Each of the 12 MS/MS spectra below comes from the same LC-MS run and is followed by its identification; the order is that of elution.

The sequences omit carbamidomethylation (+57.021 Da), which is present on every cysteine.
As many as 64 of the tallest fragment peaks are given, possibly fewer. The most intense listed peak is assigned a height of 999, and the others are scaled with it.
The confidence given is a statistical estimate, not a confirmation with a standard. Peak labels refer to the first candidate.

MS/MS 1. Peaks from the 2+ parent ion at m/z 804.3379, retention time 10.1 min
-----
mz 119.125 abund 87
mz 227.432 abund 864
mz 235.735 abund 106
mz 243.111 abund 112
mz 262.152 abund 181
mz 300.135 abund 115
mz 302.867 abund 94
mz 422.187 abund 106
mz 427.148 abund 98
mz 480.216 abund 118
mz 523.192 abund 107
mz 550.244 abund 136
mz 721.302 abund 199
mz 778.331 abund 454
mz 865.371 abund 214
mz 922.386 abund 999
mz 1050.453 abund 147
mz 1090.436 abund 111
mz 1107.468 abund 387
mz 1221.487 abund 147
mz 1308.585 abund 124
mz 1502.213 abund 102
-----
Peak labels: 262.152 = y2, 422.187 = y3, 550.244 = y4, 721.302 = y6, 778.331 = y7, 865.371 = y8, 922.386 = y9, 1050.453 = y10, 1107.468 = y11, 1221.487 = y12, 243.111 = b3, 300.135 = b4, 1090.436 = y11-NH3
Proposed peptides:
1. GGQGSNGQGSGGNQCSR: very strong, 99%
Backbone bonds with an ion: 12 of 16; Species: Homo sapiens

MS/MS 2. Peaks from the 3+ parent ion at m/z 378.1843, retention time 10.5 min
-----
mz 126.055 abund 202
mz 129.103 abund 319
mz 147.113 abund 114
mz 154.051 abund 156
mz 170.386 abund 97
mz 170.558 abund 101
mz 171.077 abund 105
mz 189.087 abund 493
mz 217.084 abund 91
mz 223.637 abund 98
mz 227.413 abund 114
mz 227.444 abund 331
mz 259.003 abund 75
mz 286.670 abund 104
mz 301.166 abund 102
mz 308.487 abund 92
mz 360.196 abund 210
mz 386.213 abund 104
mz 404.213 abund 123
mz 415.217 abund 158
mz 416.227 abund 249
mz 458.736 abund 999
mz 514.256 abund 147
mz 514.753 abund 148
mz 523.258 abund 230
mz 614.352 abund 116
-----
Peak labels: 416.227 = y4, 286.670 = y5^2, 415.217 = y7^2, 458.736 = y8^2, 523.258 = y9^2, 217.084 = b2, 301.166 = y3-H2O, 514.256 = y9-H2O^2, 514.753 = y9-NH3^2, 189.087 = a2
Proposed peptides:
1. SESQERPGSR: very strong, 99%
Backbone bonds with an ion: 5 of 9; Species: Homo sapiens

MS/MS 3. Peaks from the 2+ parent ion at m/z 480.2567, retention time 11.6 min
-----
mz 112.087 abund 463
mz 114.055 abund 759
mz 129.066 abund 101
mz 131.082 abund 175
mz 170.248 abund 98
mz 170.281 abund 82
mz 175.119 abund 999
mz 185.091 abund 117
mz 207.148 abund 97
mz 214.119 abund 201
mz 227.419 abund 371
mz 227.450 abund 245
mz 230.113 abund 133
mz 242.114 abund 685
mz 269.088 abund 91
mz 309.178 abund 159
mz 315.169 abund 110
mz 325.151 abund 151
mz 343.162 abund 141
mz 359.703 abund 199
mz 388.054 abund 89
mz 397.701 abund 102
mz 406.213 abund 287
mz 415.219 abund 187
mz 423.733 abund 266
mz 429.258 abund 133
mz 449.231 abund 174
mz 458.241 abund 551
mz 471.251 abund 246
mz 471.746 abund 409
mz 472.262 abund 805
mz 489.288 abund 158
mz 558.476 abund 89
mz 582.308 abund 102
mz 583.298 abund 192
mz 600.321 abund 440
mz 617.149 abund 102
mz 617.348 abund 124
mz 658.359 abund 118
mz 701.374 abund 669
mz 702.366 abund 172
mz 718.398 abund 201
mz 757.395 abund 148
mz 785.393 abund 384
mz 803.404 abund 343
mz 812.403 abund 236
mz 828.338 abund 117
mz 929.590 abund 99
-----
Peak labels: 175.119 = y1, 489.288 = y4, 617.348 = y5, 309.178 = y5^2, 718.398 = y6, 359.703 = y6^2, 423.733 = y7^2, 114.055 = b1, 242.114 = b2, 343.162 = b3, 785.393 = b7, 472.262 = y4-NH3, 600.321 = y5-NH3, 701.374 = y6-NH3, 415.219 = y7-NH3^2, 325.151 = b3-H2O, 214.119 = a2, 315.169 = a3, 757.395 = a7, 471.251 = prec-H2O^2, 471.746 = prec-NH3^2, 230.113 = int QT, 112.087 = imm. R-NH3
Proposed peptides:
1. (ac)-AQTQGTRR: very strong, 99%
Backbone bonds with an ion: 5 of 7; Species: Homo sapiens

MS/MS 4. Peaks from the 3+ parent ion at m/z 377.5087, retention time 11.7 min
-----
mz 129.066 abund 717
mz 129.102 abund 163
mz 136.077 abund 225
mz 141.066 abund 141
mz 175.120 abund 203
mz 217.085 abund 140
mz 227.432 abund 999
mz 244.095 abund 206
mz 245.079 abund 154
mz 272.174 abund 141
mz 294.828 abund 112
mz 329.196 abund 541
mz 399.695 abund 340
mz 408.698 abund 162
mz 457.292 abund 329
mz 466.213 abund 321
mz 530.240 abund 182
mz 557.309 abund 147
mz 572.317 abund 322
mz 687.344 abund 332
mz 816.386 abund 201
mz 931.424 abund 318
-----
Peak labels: 175.120 = y1, 272.174 = y2, 329.196 = y3, 457.292 = y4, 572.317 = y5, 687.344 = y6, 816.386 = y7, 408.698 = y7^2, 931.424 = y8, 466.213 = y8^2, 530.240 = y10^2, 129.066 = b2, 399.695 = y7-H2O^2, 217.085 = int DE-CO, 244.095 = int GAD, 245.079 = int DE
Proposed peptides:
1. AGADEDDKGPR: very strong, 99%
Backbone bonds with an ion: 10 of 10; Species: Homo sapiens

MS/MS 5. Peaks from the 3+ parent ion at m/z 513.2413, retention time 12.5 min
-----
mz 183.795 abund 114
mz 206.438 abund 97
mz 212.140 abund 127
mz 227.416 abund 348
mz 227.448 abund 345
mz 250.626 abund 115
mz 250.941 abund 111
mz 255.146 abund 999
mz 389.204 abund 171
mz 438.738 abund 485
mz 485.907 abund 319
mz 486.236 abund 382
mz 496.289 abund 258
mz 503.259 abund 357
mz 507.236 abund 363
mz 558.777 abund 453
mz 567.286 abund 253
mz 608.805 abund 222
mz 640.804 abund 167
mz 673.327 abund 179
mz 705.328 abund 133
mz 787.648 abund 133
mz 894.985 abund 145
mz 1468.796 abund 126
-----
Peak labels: 389.204 = y7^2, 438.738 = y8^2, 503.259 = y9^2, 567.286 = y10^2, 640.804 = y11^2, 705.328 = y12^2, 558.777 = y10-NH3^2, 608.805 = y11-CH4SO^2, 673.327 = y12-CH4SO^2, 507.236 = prec-H2O^3
Proposed peptides:
1. QEM(ox)QEVQSSRSGR: very strong, 99%
Backbone bonds with an ion: 6 of 12; Species: Homo sapiens

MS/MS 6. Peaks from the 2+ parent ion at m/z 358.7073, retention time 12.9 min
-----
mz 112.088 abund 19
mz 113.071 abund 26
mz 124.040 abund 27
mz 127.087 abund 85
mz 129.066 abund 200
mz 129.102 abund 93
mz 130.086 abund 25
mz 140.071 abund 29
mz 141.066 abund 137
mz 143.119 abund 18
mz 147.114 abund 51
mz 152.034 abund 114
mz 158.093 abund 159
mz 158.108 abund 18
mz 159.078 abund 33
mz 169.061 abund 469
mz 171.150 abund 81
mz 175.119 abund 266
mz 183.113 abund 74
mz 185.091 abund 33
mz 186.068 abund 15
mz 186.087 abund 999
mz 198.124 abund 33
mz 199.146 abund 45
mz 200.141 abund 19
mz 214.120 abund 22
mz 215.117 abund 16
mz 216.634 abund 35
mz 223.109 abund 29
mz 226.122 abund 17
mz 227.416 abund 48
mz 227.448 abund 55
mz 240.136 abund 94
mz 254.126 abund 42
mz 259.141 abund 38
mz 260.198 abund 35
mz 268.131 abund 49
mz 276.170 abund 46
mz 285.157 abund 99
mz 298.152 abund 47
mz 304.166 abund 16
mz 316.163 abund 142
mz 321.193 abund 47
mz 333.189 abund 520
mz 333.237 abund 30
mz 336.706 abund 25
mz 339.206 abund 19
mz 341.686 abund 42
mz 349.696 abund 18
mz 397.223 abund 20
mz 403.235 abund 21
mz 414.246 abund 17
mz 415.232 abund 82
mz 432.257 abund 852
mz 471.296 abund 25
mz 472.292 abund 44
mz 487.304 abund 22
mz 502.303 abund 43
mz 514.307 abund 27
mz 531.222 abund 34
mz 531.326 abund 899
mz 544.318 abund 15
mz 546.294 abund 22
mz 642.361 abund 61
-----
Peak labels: 175.119 = y1, 276.170 = y2, 333.189 = y3, 432.257 = y4, 216.634 = y4^2, 531.326 = y5, 186.087 = b2, 285.157 = b3, 259.141 = y2-NH3, 316.163 = y3-NH3, 414.246 = y4-H2O, 415.232 = y4-NH3, 642.361 = y6-NH3, 321.193 = y6-H2O^2, 169.061 = b2-NH3, 268.131 = b3-NH3, 158.093 = a2, 141.066 = int GT-H2O, 159.078 = int GT, 171.150 = int VV-CO, 199.146 = int VV, 112.088 = imm. R-NH3
Proposed peptides:
1. GQVVGTR: strong, 95%
Backbone bonds with an ion: 5 of 6

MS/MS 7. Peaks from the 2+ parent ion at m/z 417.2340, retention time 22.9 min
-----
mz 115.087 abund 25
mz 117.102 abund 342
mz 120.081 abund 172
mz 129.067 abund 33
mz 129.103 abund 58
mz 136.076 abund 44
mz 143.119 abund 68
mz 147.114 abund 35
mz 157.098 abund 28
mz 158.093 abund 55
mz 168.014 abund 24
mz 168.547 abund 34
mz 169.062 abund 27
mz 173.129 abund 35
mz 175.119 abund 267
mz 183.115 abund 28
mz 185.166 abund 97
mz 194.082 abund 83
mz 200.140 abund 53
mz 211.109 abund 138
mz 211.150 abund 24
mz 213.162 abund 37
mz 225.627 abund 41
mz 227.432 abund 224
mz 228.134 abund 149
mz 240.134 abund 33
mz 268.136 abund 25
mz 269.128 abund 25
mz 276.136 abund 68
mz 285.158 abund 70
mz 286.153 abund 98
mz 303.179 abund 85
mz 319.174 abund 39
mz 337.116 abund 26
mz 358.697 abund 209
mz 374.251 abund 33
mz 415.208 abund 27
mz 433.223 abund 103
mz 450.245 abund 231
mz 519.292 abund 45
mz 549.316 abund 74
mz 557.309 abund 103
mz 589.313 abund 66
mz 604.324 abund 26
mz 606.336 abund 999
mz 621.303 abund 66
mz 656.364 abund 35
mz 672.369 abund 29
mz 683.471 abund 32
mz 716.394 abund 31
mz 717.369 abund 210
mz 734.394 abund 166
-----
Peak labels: 175.119 = y1, 303.179 = y2, 450.245 = y3, 549.316 = y4, 606.336 = y5, 734.394 = y6, 228.134 = b2, 285.158 = b3, 158.093 = y1-NH3, 286.153 = y2-NH3, 433.223 = y3-NH3, 589.313 = y5-NH3, 717.369 = y6-NH3, 211.109 = b2-NH3, 200.140 = a2, 129.103 = int GV-CO, 157.098 = int GV, 276.136 = int FQ, 120.081 = imm. F
Proposed peptides:
1. VQGVFQR: strong, 90%
Backbone bonds with an ion: 6 of 6; Species: Homo sapiens

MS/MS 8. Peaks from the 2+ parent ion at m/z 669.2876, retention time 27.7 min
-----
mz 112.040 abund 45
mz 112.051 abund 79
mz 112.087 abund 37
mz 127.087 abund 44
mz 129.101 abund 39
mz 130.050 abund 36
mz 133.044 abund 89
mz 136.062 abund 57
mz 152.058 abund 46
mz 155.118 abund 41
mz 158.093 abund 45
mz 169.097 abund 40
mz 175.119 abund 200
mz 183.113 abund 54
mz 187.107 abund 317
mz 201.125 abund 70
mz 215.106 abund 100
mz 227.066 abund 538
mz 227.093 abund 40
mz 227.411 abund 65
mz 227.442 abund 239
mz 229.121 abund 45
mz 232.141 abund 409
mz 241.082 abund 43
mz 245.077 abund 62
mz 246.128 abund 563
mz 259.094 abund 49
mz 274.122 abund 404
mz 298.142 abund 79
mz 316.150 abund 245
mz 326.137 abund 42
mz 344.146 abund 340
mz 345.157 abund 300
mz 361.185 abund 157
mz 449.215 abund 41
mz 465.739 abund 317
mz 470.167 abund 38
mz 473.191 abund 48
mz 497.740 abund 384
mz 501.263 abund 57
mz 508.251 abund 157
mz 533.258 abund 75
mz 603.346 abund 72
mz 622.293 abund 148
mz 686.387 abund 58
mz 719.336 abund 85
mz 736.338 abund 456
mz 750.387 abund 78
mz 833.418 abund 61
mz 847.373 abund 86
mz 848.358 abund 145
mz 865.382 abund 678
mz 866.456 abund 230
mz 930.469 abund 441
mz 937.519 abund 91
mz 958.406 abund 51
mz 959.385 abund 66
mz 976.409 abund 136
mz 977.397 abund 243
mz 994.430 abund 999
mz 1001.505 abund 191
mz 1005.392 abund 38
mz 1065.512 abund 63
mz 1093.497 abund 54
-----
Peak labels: 175.119 = y1, 232.141 = y2, 361.185 = y3, 508.251 = y4, 622.293 = y5, 736.338 = y6, 865.382 = y7, 994.430 = y8, 1093.497 = y9, 130.050 = b1, 245.077 = b2, 344.146 = b3, 473.191 = b4, 977.397 = b8, 158.093 = y1-NH3, 847.373 = y7-H2O, 848.358 = y7-NH3, 976.409 = y8-H2O, 227.066 = b2-H2O, 326.137 = b3-H2O, 959.385 = b8-H2O, 316.150 = a3, 201.125 = int VE-CO, 229.121 = int VE, 241.082 = int EE-H2O, 259.094 = int EE, 112.087 = imm. R-NH3
Proposed peptides:
1. (ac)-SDVEENNFEGR: very strong, 99%
Backbone bonds with an ion: 10 of 10; Species: Homo sapiens

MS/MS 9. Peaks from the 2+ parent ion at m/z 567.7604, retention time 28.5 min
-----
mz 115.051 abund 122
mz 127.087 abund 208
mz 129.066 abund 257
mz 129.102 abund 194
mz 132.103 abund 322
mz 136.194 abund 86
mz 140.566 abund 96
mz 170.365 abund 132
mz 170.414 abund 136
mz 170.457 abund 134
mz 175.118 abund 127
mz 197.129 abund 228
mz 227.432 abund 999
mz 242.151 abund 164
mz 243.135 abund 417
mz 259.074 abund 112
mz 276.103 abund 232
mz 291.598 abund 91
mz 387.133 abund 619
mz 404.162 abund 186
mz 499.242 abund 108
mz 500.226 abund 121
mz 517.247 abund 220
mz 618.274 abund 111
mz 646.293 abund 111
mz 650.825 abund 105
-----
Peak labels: 132.103 = y1, 618.274 = y6, 276.103 = b2, 404.162 = b3, 517.247 = b4, 646.293 = b5, 242.151 = y2-H2O, 243.135 = y2-NH3, 259.074 = b2-NH3, 387.133 = b3-NH3, 115.051 = int GG
Proposed peptides:
1. QM(ox)QLEDGGQL: very strong, 99%
Backbone bonds with an ion: 5 of 9; Species: Homo sapiens

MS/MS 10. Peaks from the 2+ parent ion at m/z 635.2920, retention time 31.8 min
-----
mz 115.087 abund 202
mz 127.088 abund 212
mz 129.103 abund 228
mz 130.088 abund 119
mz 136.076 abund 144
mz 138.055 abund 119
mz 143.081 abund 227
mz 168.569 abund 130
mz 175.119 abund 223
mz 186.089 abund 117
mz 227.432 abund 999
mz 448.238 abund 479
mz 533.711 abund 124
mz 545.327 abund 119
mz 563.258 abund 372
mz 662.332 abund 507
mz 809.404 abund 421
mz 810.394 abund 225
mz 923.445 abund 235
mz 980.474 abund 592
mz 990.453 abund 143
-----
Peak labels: 175.119 = y1, 448.238 = y3, 563.258 = y4, 662.332 = y5, 809.404 = y6, 923.445 = y7, 980.474 = y8, 143.081 = b2, 115.087 = a2
Proposed peptides:
1. AAM(ox)GNFVDLCR: very strong, 99%
Backbone bonds with an ion: 8 of 10; Species: Homo sapiens

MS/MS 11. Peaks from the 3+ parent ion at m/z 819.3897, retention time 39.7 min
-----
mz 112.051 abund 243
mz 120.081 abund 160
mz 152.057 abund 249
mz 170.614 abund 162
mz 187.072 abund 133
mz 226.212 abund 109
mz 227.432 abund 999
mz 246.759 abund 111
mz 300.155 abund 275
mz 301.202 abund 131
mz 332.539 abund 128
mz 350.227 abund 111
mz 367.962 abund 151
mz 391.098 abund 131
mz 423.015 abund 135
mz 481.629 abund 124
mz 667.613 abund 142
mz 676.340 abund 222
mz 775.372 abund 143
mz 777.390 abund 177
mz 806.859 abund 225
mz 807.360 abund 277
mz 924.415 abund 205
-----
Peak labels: 676.340 = y7, 777.390 = y8, 924.415 = y9, 806.859 = y15^2, 187.072 = b2, 300.155 = b3, 120.081 = imm. F, 807.360 = y15^2 M+1
Proposed peptides:
1. GELFVGQLPSEEM(ox)VM(ox)TGSQGATR: strong, 90%
Backbone bonds with an ion: 6 of 22; Species: Homo sapiens

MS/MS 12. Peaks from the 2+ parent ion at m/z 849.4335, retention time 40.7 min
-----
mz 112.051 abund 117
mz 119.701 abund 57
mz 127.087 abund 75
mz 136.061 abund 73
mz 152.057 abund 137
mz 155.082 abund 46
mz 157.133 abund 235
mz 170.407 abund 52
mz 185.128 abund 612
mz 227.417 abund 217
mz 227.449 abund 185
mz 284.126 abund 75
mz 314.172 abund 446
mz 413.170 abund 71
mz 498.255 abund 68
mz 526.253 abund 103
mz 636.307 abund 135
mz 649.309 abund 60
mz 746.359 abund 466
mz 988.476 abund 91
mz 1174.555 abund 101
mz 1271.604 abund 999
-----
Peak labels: 649.309 = y6, 746.359 = y7, 988.476 = y9, 1174.555 = y11, 1271.604 = y12, 636.307 = y12^2, 185.128 = b2, 314.172 = b3, 157.133 = a2, 127.087 = int PG-CO, 155.082 = int PG, 284.126 = int PGE, 413.170 = int PGEE, 526.253 = int PGEEL
Proposed peptides:
1. ALEIPGEELPGVCSAR: strong, 90%
Backbone bonds with an ion: 7 of 15; Species: Homo sapiens

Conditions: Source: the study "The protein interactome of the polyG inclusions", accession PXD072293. This sample is of Homo sapiens origin. Conditions of this sample: strain: HEK293T; material: cells; genotype: nuclear polyG-EGFP overexpression; treatment: transfection with polyG-EGFP plasmid; time: 48 hours post transfection; extract: purified sarcosyl-insoluble inclusion fraction. Protease used: trypsin. These are HCD spectra acquired on timsTOF Pro.